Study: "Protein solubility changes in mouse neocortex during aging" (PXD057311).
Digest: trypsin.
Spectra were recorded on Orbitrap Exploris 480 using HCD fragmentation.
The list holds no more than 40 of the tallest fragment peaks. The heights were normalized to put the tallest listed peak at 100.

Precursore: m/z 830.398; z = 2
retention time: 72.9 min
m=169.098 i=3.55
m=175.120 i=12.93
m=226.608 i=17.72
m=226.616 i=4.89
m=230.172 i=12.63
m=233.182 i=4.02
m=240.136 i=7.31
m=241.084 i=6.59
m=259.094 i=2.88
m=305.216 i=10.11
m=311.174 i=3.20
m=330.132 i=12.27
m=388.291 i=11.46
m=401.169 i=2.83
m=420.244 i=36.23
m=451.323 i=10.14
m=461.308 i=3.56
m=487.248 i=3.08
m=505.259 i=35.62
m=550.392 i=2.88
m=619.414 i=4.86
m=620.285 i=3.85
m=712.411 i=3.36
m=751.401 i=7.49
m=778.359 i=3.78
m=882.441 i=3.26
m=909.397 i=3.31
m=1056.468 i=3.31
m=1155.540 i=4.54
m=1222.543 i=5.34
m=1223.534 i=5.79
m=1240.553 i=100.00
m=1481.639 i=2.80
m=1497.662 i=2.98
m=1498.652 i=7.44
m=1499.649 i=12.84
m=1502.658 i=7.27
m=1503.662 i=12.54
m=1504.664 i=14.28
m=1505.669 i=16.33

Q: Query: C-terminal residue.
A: Arginine [R].

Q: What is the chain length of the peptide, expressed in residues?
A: Residue count: 12.

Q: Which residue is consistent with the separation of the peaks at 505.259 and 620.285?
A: Observed 115.026, residue mass 115.027, matched to aspartate (D).

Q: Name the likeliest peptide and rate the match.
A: [+304.2071]-DPSFMASDQMAR
P(correct): 0.99
Alternative assignments: none close

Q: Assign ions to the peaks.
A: y(11) at 1240.55, b(1) at 420.24, y(4) at 505.26, y(1) at 175.12, cleaved tag at 305.22, b(4) at 751.40, y(11)-NH3 at 1223.53, y(11)-H2O at 1222.54, b(8) at 1155.54, y(5) at 620.29, y(7) at 778.36, y(8) at 909.40, y(9) at 1056.47, b(5) at 882.44, y(4)-H2O at 487.25